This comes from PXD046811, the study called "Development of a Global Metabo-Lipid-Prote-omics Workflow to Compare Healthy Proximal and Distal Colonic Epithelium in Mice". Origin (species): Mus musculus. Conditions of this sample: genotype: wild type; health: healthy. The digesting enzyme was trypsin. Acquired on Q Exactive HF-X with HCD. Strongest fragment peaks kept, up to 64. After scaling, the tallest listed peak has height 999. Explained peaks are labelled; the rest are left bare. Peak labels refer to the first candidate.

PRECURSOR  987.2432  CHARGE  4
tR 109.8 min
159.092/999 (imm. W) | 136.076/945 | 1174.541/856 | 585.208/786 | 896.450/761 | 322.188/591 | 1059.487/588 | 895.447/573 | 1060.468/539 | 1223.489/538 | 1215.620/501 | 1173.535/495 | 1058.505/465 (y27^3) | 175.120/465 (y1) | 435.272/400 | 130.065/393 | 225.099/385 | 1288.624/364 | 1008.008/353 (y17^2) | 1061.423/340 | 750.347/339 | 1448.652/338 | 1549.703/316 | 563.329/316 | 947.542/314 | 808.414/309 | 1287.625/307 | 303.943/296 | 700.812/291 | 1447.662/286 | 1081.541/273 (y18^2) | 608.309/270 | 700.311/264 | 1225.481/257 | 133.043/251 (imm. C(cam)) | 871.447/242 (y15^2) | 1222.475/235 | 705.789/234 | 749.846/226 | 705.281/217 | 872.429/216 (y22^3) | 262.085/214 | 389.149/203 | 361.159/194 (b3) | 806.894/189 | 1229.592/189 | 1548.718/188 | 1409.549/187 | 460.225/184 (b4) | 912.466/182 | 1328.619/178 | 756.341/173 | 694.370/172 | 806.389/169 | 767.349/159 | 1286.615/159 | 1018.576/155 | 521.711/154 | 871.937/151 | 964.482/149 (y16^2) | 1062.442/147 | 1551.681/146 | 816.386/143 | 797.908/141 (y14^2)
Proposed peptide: VTC(+57.02)VVVDISKDDPEVQFSWFVDDVEVHTAQTKPR, probable, 90%
Elemental formula: C175H269N45O57S | Calculated monoisotopic mass: 3944.9255 Da | Measured neutral mass: 3944.944 Da
Likely also present: SHC(+57.02)AEPFTEYWTC(+57.02)LDYSNMQLFR (3+), giving 225.099 b2, 322.188 y2, 435.272 y3, 563.329 y4, 585.208 b5, 694.370 y5, 808.414 y6, 895.447 y7, 1173.535 y9, 1286.615 y10